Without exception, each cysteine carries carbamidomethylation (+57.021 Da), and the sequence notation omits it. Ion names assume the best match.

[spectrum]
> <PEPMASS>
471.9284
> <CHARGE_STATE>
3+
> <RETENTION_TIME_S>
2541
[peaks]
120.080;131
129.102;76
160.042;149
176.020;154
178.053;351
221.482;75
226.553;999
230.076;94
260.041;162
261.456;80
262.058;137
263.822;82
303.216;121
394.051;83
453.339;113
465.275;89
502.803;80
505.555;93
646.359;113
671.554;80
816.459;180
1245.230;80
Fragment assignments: 230.076 b2; 303.216 y2; 465.275 y8^2+; 646.359 y5; 816.459 y7
First choice: NDGVVIAVEVDKR
Conf.: good, 90%
Modifications: none | Molecular formula: C60H104N18O21 | Share of listed intensity explained: 17% | Bond coverage: 5 of 12 | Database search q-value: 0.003 | Organism: Fervidobacterium gondwanense | Precursor neutral mass: 1412.763 Da | Specificity: one end was not made by the enzyme | Residues whose order the peaks leave open: N1-D2, G3-V5, A7-V8, E9-D11, K12-R13

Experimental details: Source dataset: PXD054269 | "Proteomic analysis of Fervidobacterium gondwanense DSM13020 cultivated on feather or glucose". Derived from Fervidobacterium gondwanense DSM 13020. Experimental condition: strain: DSM 13020; genome: CP126501. Enzyme used for proteolysis: trypsin. The instrument in this experiment was Orbitrap Exploris 480.